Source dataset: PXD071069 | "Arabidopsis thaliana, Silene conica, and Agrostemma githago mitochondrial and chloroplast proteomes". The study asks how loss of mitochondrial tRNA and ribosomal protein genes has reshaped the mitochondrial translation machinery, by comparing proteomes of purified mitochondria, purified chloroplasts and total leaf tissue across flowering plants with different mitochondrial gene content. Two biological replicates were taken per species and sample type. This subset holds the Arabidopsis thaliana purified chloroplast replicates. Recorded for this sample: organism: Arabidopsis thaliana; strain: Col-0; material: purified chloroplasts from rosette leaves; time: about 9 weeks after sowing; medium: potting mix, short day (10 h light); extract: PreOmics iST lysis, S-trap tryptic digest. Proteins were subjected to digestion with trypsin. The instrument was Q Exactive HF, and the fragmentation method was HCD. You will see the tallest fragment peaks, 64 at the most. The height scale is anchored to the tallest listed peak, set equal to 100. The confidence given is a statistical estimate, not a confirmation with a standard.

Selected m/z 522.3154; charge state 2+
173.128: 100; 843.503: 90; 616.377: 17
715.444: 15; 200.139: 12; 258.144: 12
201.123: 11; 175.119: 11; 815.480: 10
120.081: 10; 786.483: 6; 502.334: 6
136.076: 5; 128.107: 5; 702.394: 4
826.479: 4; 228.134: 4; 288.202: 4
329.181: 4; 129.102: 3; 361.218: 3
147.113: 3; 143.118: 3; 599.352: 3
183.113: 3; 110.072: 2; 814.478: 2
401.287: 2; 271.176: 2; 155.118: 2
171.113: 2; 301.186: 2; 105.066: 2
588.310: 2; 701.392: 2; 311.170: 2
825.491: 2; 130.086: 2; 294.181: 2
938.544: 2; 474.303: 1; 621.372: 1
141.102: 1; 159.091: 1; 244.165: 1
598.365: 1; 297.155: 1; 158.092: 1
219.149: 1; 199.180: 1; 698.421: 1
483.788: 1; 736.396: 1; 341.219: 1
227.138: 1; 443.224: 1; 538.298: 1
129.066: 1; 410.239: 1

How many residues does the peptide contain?
10 residues.

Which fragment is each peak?
173.128 (a2); 843.503 (y8); 616.377 (y5); 715.444 (y6); 258.144 (b3); 201.123 (b2); 175.119 (y1); 786.483 (y7); 502.334 (y4); 826.479 (y8-17); 228.134 (int GAV); 288.202 (y2); 329.181 (b4); 143.118 (int IG-28); 599.352 (y5-17); 183.113 (b2-18); 401.287 (y3); 271.176 (y2-17); 171.113 (int IG); 301.186 (a4); 311.170 (b4-18); 825.491 (y8-18); 598.365 (y5-18); 158.092 (y1-17); 698.421 (y6-17); 341.219 (int IGAV); 129.066 (int GA); 410.239 (b5-18)

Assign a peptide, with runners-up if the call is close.
SIGAVNTILR (0.99)